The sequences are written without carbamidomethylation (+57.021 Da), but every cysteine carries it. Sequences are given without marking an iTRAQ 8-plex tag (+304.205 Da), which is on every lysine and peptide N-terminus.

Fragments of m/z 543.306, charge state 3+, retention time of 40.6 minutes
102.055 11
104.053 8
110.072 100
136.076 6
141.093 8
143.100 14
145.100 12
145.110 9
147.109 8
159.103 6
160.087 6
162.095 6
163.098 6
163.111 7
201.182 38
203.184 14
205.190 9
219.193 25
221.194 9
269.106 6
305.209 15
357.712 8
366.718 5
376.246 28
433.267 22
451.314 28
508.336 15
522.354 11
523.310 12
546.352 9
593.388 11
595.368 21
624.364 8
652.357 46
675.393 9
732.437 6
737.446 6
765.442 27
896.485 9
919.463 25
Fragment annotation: y1 +K (451.314), y2 +G (508.336), y3 +S (595.368), y4 +H (732.437), y4^2+ (366.718), b1 +A (376.246), b2 +F (523.310), b3 +E (652.357), b4 +L (765.442), b5 +M (896.485), y4-18^2+ (357.712), a3 (624.364), a4 (737.446), internal-MH (269.106), E immonium (102.055), M immonium (104.053), H immonium (110.072), cleaved tag (305.209)
Peptide call: AFELMHSGK
Estimated confidence: 0.99
Next best: n/a
PTMs: only the fixed ones
Formula: C59[13C]14H118N18[15N]2O19S
Calculated mass: 1626.9013 Da
From protein: Alcohol dehydrogenase class-3 (ADH5, P11766)
Location: 358-366
Organism: Homo sapiens
Neutral mass: 1626.896 Da
Residues whose order the peaks leave open: none

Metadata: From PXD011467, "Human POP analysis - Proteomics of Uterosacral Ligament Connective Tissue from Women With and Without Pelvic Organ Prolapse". Biological source: Homo sapiens. The study looks for proteins that differ in uterosacral ligament connective tissue between women with pelvic organ prolapse and control women. Tissue from four prolapse patients and four controls was labelled with iTRAQ, and the labelled samples were pooled and analysed together; candidates were checked by western blot. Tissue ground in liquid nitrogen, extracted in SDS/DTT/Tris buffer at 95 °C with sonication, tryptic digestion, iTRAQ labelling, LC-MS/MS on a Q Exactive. For digestion, trypsin was used. Tandem mass spectra were obtained on Q Exactive.